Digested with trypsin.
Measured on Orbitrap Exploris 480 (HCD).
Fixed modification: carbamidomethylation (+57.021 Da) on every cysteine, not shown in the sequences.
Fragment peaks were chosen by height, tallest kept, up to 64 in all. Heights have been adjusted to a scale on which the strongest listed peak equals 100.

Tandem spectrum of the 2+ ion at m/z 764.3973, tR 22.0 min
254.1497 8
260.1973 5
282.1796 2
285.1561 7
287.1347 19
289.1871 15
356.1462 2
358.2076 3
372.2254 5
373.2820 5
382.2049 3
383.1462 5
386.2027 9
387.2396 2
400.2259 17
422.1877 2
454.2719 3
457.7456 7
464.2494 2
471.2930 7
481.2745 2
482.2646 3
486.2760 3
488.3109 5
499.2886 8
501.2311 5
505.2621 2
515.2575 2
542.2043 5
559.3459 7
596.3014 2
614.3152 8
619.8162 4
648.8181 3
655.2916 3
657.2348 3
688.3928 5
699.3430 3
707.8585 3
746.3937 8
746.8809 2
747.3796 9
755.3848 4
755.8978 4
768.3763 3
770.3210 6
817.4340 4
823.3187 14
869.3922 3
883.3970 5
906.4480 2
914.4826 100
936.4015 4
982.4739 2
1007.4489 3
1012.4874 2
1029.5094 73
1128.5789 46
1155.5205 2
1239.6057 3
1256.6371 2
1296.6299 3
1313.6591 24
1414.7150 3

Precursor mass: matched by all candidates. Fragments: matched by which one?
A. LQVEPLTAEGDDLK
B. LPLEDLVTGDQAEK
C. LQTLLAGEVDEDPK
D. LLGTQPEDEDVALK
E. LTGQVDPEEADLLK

Option E. Count the b and y ions that match: 3 for A, 2 for B, 2 for C, 3 for D and 18 for E.

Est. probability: 99%
Matched peaks:
mz,ion
260.1973,y2+
373.2820,y3+
488.3109,y4+
559.3459,y5+
688.3928,y6+
817.4340,y7+
914.4826,y8+
457.7456,y8++
1029.5094,y9+
515.2575,y9++
1128.5789,y10+
1256.6371,y11+
1313.6591,y12+
1414.7150,y13+
707.8585,y13++
499.2886,b5+
614.3152,b6+
1155.5205,b11+
1012.4874,y9-NH3+
1239.6057,y11-NH3+
619.8162,y11-H2O++
1296.6299,y12-NH3+
648.8181,y12-NH3++
699.3430,y13-NH3++
254.1497,b3-H2O+
382.2049,b4-H2O+
481.2745,b5-H2O+
482.2646,b5-NH3+
596.3014,b6-H2O+
471.2930,a5+
285.1561,internal GQV
287.1347,internal TGQ
356.1462,internal PEE
386.2027,internal TGQV
655.2916,internal PEEADL